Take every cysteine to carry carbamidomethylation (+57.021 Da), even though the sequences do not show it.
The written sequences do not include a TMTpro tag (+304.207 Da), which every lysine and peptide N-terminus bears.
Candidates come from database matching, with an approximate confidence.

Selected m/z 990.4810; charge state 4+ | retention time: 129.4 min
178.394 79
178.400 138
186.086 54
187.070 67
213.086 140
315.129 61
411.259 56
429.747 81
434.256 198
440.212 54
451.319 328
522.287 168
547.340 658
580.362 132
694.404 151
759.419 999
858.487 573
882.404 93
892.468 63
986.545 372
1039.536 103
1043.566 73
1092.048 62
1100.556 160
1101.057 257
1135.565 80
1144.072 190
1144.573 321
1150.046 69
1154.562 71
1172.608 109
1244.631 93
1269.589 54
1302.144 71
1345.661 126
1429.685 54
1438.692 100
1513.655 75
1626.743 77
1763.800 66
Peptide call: ELPDVQGESDSISPLLLHLEDDDFS[Phospho]ENEK [99%]
Elemental formula: C156[13C]14H267N36[15N]4O65P
Error: +1.1 ppm
Bond coverage: 10 of 28
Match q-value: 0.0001
Stretches of unproven order: P3-D4, S9-E26
What each peak is: y1 at 451.319, y2 at 580.362, y3 at 694.404, b1 at 434.256, b2 at 547.340, b4 at 759.419, b5 at 858.487, b6 at 986.545, b7 at 1043.566, b8 at 1172.608, y5-H3PO4 at 892.468, y6-H3PO4 at 1039.536, y7-H3PO4 at 1154.562, y8-H3PO4 at 1269.589, y10-H3PO4 at 1513.655, y11-H3PO4 at 1626.743, y12-H3PO4 at 1763.800, y12-H3PO4++ at 882.404, y16-H3PO4++ at 1100.556, y17-H3PO4++ at 1144.072, b22-NH3++ at 1345.661, internal-QG at 186.086, internal-GE at 187.070, internal-PD at 213.086, internal-QGE at 315.129, internal-ISPL at 411.259, internal-PDVQ at 440.212, y16-H3PO4++ isotope at 1101.057, y17-H3PO4++ isotope at 1144.573

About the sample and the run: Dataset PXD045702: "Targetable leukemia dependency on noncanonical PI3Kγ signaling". Source species: Homo sapiens. Sample conditions: extract: phosphopeptide enrichment (Fe-NTA). Enzymatic digestion was performed using trypsin. How were the spectra acquired? On Orbitrap Fusion Lumos, using HCD.